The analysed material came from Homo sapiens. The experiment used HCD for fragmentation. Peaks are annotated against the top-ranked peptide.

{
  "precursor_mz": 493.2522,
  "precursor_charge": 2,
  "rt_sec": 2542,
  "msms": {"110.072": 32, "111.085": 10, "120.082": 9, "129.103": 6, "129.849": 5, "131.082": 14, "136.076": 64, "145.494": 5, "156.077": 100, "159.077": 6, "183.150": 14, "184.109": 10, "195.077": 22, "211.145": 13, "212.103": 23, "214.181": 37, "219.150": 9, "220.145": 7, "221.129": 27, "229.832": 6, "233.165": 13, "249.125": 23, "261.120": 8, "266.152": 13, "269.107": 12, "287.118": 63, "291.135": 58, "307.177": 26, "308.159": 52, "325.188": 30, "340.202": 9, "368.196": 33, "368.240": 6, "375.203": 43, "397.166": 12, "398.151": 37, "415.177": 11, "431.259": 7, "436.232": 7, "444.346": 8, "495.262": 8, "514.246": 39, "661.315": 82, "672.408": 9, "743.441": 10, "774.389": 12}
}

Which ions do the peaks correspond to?
156.077 [y1], 287.118 [y2], 415.177 [y3], 514.246 [y4], 661.315 [y5], 436.232 [y7^2], 212.103 [b2], 325.188 [b3], 269.107 [y2-H2O], 397.166 [y3-H2O], 398.151 [y3-NH3], 195.077 [b2-NH3], 307.177 [b3-H2O], 308.159 [b3-NH3], 184.109 [a2], 183.150 [PL-CO internal], 211.145 [PL internal], 375.203 [FVQ internal], 110.072 [imm(H)], 120.082 [imm(F)]

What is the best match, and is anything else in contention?
NPLFVQMH
Conf.: 99%

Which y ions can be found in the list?
y1, y2, y3, y4, y5 and y7.

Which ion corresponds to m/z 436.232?
m/z 436.232: y7^2, the last 7 residues (PLFVQMH), charge 2+.

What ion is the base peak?
That peak, m/z 156.077, is y1: the last residue (H), charge 1+.

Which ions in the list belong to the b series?
b2 and b3.